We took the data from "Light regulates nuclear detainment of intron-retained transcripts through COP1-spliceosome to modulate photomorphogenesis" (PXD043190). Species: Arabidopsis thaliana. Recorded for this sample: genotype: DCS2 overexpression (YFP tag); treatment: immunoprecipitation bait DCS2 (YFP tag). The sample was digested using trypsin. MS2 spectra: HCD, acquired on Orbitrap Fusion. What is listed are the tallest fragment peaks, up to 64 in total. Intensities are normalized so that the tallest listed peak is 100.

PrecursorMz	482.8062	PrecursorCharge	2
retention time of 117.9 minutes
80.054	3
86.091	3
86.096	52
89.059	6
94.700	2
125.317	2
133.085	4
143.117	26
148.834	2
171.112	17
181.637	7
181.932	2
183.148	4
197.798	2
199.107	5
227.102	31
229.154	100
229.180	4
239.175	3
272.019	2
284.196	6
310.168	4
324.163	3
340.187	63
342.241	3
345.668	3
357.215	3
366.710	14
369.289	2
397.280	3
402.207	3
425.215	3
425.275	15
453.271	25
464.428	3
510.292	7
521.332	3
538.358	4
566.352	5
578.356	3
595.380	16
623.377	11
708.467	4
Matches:
  GLLPELLPL	0.98
Modifications: none | Molecular formula: C47H81N9O12 | Calculated mass: 963.6005 Da | Precursor mass error: -2.7 ppm | Intensity explained: 76% | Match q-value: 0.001 | Order not shown by the fragments: G1-L2, P4-E5, P8-L9
Peak labels: imm(L/I) 86.096 | a2 143.117 | b2 171.112 | int. PE-CO 199.107 | int. PE 227.102 | y2 229.154 | b3 284.196 | int. LPE 340.187 | y3 342.241 | int. LLPE 453.271 | b5 510.292 | y5-H2O 566.352 | a6 595.380 | b6 623.377